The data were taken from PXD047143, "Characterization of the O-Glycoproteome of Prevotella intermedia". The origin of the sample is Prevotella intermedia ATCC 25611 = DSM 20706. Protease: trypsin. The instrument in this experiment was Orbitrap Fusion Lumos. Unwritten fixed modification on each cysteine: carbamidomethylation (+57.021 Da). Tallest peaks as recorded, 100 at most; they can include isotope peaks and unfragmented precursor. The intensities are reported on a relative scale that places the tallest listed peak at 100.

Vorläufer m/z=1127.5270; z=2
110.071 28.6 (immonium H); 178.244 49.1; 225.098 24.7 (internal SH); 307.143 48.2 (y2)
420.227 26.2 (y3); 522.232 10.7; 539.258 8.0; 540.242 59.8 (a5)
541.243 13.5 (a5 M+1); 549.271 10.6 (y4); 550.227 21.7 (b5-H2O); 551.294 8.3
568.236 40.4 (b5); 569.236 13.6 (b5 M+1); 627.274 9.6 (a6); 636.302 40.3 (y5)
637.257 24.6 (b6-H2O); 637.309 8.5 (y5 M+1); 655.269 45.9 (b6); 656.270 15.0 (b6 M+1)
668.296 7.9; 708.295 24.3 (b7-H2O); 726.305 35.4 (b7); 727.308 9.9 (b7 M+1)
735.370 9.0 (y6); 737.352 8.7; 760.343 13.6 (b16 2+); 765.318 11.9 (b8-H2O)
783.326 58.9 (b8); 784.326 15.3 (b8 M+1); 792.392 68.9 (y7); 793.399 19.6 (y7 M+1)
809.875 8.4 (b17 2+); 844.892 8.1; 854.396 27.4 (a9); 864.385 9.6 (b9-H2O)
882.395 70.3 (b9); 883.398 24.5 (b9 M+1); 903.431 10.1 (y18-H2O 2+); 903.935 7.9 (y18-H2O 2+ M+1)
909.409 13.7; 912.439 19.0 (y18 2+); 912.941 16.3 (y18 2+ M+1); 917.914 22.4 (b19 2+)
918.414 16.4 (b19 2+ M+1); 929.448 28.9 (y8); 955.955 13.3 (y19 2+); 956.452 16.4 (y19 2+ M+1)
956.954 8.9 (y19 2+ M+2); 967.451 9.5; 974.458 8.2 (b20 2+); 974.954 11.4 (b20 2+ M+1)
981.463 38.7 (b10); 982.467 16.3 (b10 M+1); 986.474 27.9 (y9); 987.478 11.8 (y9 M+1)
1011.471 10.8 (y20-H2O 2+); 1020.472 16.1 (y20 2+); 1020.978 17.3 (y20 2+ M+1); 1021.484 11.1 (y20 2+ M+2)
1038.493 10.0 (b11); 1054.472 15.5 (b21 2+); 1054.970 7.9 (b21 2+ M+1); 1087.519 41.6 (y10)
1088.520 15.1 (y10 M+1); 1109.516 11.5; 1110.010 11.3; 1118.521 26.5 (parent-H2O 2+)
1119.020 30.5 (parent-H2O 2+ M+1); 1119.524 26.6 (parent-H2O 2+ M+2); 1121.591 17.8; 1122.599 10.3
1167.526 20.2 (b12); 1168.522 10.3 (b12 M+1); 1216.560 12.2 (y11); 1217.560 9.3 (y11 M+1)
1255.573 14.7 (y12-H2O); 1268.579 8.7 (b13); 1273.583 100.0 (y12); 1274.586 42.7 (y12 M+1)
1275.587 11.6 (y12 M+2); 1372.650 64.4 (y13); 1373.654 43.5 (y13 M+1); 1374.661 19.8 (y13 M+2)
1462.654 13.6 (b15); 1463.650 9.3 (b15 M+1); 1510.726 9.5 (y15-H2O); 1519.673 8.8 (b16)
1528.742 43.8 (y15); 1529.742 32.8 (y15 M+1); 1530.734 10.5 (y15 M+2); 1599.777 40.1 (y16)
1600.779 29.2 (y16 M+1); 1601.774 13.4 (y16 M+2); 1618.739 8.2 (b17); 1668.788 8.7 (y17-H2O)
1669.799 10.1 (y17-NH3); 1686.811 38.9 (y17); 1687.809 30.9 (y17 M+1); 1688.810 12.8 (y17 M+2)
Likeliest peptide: VDESHSAGVVGETGHGVSELCK - secure, 99%
Elemental formula: C92H148N28O36S
Theoretical neutral mass: 2253.0332 Da
Bonds covered: 20 of 21
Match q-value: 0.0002
Species: Prevotella intermedia
Neutral mass: 2253.039 Da
Specificity: one end was not made by the enzyme
Order not fixed by the main ion series: V1-D2